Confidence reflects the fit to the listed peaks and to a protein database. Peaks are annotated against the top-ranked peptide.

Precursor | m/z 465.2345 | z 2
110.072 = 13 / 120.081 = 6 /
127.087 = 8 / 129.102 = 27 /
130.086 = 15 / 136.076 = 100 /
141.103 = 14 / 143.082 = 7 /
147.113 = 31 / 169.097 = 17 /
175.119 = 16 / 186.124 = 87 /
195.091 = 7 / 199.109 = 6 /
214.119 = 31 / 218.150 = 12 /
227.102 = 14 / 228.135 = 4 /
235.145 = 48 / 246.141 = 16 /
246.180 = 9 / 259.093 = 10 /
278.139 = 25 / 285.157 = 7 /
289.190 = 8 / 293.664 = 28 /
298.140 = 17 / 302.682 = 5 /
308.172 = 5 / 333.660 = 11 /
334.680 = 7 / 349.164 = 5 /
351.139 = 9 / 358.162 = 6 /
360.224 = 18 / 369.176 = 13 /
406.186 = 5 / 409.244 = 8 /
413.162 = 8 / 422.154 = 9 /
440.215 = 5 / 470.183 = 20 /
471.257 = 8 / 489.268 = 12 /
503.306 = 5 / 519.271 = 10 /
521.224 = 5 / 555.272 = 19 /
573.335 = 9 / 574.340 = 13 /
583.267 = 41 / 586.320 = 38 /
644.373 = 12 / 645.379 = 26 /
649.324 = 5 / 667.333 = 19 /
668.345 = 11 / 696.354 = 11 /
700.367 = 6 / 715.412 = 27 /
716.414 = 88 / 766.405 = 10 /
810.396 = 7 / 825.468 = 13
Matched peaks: 147.113 = y1, 246.180 = y2, 409.244 = y3, 667.333 = y5, 766.405 = y6, 521.224 = b4, 129.102 = y1-H2O, 130.086 = y1-NH3, 649.324 = y5-H2O, 235.145 = a2, 358.162 = internal VEE, 422.154 = internal EEY, 136.076 = Imm-Y
Interpretation: YVEEYVK
Probability: 98%
Other contenders: none
Modified residues: none
Molecular formula: C44H64N8O14
Calculated monoisotopic mass: 928.4542 Da
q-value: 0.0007
From protein: Carboxypeptidase (A0A8R2AKE9)
Neutral mass: 928.454 Da
Order taken from the database: none
Probably co-isolated: M(ox)QHGLINPEAAAK, 3+, precursor 465.91. Ions: 218.150 = y2, 289.190 = y3, 360.224 = y4, 413.162 = b3, 470.183 = b4, 489.268 = y5, 583.267 = b5, 586.320 = y6, 696.354 = b6, 700.367 = y7, 810.396 = b7

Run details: Sample organism: Bombyx mori. The sample: material: whole animal; time: pupa, day 3 post-pupation; stage: pupa. The proteins had been digested by trypsin. Instrument: Orbitrap Exploris 480; fragmentation: HCD.